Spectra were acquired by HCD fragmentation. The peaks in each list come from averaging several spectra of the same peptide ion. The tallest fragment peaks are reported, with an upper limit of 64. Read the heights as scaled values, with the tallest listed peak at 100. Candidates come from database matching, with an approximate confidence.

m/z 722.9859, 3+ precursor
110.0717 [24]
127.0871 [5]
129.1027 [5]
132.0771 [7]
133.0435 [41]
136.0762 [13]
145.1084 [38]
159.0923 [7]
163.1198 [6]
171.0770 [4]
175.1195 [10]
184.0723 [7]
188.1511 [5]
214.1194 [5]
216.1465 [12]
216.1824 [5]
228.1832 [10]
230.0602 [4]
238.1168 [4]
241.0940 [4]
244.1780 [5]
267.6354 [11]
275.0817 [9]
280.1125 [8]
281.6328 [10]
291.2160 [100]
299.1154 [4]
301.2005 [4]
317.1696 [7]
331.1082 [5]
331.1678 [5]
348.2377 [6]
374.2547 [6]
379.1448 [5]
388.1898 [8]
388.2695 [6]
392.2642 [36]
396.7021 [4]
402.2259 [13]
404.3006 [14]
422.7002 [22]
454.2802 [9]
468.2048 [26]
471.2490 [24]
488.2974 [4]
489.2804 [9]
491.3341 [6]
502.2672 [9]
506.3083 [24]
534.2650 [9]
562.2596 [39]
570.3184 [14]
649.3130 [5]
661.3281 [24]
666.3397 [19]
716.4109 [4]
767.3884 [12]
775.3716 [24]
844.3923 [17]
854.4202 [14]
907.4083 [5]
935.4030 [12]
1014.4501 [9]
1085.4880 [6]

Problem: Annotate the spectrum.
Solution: 291.22 (y1) | 392.26 (y2) | 506.31 (y3) | 666.34 (y4) | 767.39 (y5) | 854.42 (y6) | 1014.45 (y7) | 1085.49 (y8) | 216.15 (b1) | 402.23 (b2) | 562.26 (b3) | 661.33 (b4) | 775.37 (b5) | 935.40 (b6) | 374.25 (y2-H2O) | 488.30 (y3-H2O) | 489.28 (y3-NH3) | 649.31 (y4-NH3) | 188.15 (a1) | 534.27 (a3) | 907.41 (a6) | 214.12 (VN internal) | 275.08 (NC(+57.02) internal) | 379.14 (C(+57.02)FA internal) | 133.04 (immonium C(cam)) | 159.09 (immonium W) | 145.11 (whole tag)

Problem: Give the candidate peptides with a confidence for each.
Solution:
* (+144.10)-AWC(+57.02)VNC(+57.02)FAC(+57.02)STC(+57.02)NTK(+144.10), probability 99%